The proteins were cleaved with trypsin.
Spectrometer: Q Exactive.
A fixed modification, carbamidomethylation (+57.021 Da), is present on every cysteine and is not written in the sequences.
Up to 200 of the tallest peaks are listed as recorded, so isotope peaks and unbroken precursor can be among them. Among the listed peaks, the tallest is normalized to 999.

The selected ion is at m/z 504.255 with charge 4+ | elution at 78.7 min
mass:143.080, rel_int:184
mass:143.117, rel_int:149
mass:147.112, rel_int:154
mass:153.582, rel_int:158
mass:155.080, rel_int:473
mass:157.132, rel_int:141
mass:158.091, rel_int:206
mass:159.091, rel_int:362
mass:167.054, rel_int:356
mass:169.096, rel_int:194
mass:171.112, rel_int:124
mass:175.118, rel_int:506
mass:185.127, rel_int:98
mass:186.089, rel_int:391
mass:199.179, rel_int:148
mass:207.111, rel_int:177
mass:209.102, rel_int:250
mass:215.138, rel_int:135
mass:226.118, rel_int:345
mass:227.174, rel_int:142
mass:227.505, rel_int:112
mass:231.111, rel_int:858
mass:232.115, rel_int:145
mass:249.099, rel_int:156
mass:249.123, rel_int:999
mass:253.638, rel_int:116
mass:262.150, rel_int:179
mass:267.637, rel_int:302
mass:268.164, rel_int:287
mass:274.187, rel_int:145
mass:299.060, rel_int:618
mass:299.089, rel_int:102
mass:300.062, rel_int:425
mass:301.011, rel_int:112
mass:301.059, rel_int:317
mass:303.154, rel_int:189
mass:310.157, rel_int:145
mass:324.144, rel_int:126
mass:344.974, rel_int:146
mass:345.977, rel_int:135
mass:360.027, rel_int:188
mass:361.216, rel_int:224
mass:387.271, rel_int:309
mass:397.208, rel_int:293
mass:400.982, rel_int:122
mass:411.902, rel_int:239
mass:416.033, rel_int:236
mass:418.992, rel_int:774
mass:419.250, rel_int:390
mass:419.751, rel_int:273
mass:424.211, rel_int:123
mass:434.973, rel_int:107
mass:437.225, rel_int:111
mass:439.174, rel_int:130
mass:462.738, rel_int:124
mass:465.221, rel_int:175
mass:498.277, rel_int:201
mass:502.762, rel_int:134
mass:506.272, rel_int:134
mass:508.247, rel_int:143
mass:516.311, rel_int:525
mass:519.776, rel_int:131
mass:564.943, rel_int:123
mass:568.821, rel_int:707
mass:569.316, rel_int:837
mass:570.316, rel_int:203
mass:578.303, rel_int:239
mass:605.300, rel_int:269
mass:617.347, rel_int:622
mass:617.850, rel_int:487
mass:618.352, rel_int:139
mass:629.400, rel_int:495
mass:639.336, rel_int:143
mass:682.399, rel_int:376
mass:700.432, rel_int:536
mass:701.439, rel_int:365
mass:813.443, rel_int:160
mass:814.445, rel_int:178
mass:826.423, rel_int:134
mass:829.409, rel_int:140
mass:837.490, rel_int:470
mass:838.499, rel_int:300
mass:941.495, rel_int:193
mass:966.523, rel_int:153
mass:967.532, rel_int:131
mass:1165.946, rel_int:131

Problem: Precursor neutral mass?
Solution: Computed: 2012.991 Da. Method: (m/z − 1.00728) × 4.

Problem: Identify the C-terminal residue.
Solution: R, arginine.

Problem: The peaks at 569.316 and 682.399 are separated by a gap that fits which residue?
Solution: The step is 113.083; leucine or isoleucine (L/I) has residue mass 113.084 and matches it.

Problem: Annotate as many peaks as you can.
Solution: 175.118 is y1+ +R, 262.150 is y2+ +S, 361.216 is y3+ +V, 498.277 is y4+ +H, 569.316 is y5+ +A, 682.399 is y6+ +I, 813.443 is y7+ +M, 941.495 is y8+ +Q, 519.776 is y9++ +P, 829.409 is b7+, 158.091 is y1-NH3+, 462.738 is y8-NH3++, 159.091 is Imm-W, 570.316 is y5+ 13C

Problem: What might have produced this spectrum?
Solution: FGTIHWSFPQMIAHVSR, probability 0.98

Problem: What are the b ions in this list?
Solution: b7.

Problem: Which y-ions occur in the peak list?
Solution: y1, y2, y3, y4, y5, y6, y7, y8 and y9.

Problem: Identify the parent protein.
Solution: Putative Fumarylacetoacetase (NITMOv2_0062, A0A0K2G6M8), residues 260 to 276.